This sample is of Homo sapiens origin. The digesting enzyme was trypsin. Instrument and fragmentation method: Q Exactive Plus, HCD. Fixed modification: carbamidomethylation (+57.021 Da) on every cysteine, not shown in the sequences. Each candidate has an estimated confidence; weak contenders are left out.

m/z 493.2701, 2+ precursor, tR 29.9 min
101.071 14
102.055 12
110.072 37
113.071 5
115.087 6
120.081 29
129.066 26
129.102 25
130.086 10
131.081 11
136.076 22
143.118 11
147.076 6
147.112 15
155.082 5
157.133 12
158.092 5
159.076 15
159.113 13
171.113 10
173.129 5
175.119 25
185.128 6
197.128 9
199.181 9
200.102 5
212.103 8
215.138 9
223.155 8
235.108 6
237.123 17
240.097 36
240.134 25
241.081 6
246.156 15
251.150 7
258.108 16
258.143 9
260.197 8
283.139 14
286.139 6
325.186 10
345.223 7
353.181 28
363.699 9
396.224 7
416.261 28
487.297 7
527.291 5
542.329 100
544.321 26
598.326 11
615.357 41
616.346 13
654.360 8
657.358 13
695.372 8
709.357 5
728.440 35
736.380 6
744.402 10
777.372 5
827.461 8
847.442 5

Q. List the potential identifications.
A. ASVADPGQLK
Probability: 0.95
Also possible: none close

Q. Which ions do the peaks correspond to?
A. y1 (147.112); y2 (260.197); y5 (542.329); y6 (657.358); y8 (827.461); b2 (159.076); b3 (258.143); y1-H2O (129.102); y1-NH3 (130.086); b3-H2O (240.134); a2 (131.081); int. PGQ (283.139); int. VAD (286.139); int. PGQL (396.224); Imm-Q (101.071)
Looks chimeric with: EQLAQAVAR/2 at m/z 493.27, with y1 (175.119); y2 (246.156); b2 (258.108); y3 (345.223); y4 (416.261); y5 (544.321); y6 (615.357); y7 (728.440)